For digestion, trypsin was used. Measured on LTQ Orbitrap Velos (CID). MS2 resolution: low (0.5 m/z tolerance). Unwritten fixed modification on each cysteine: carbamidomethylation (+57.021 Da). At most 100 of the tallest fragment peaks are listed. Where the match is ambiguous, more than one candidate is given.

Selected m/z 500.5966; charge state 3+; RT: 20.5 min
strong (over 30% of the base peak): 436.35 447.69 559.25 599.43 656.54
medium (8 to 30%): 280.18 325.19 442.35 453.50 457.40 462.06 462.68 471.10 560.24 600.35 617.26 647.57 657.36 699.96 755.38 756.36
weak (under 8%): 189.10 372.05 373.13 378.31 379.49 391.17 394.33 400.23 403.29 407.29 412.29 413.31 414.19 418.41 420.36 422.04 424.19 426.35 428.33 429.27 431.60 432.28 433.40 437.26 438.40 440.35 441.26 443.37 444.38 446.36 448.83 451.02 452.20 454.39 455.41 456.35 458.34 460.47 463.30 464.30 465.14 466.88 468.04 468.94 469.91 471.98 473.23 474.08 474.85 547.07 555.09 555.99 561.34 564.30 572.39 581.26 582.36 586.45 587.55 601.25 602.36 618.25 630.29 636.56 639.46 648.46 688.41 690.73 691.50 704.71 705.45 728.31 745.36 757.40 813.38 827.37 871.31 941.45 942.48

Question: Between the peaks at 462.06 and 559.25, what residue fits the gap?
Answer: Delta = 97.19; match: proline (P) (residue mass 97.05).

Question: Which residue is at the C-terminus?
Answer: Arginine (R)

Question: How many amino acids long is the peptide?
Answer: 14 residues in total.

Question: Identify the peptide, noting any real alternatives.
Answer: TSNSQVKPVPASER (prob. 99%)

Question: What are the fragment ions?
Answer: b2 at 189.10 | y5++ at 280.18 | y3 at 391.17 | y8++ at 442.35 | y4 at 462.06 | b9-NH3++ or b9-H2O++ at 462.68 | b9++ at 471.10 | y5 at 559.25 | y5 13C at 560.24 | y11++ at 599.43 | b6 at 617.26 | b6 13C at 618.25 | y12-H2O++ at 647.57 | y12++ at 656.54 | y13++ at 699.96 | b7 at 745.36 | y7 at 755.38 | y7 13C at 756.36 | b9 at 941.45 | b9 13C at 942.48

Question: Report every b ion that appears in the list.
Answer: b2, b6, b7 and b9.

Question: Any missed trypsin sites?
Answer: Missed cleavages: none.

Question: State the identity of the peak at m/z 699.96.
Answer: At m/z 699.96 the ion is y13++, which denotes the last 13 residues (SNSQVKPVPASER), charge 2+.